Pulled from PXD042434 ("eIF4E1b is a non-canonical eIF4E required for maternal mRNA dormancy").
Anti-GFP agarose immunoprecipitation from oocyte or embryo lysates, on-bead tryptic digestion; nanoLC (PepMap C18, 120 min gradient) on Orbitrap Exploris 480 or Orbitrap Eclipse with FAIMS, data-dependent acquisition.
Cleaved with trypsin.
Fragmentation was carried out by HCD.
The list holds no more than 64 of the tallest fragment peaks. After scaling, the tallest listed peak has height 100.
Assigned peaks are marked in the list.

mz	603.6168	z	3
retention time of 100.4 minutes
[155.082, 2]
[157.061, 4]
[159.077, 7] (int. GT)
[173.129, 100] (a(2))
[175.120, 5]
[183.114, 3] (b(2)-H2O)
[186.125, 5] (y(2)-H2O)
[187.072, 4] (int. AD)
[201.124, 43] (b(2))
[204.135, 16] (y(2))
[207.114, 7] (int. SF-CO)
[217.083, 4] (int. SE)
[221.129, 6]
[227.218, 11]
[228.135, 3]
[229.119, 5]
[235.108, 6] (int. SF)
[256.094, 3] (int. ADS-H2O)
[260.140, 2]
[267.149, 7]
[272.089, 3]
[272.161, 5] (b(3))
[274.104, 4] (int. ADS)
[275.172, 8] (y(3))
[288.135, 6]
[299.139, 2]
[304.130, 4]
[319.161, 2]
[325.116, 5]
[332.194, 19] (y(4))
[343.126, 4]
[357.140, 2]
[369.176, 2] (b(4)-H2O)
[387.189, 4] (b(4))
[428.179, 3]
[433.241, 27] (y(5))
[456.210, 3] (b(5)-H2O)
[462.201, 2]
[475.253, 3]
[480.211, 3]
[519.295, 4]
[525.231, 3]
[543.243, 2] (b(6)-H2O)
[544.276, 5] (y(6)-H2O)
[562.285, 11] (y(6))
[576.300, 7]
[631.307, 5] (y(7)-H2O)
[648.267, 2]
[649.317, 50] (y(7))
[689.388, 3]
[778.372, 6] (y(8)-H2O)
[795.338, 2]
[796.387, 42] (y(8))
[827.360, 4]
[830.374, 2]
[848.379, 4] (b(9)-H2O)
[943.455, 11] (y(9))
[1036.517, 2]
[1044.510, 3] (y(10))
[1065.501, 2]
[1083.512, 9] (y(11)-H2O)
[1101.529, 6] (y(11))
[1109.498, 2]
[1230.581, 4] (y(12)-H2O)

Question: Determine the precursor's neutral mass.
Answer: In daltons, 1807.829, from (m/z − 1.00728) × 3.

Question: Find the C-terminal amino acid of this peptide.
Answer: Lysine, written K.

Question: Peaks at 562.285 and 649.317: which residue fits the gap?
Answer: gap=87.032; residue=serine (S); residue mass=87.032

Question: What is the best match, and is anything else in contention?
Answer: SLADSSFGTFFSETGAGK (very strong)
Probably co-isolated: TFHMFYYMLTGVGDK/3 at m/z 603.95, with 319.161 is y(3), 475.253 is y(5), 576.300 is y(6), 689.388 is y(7), 827.360 is b(6)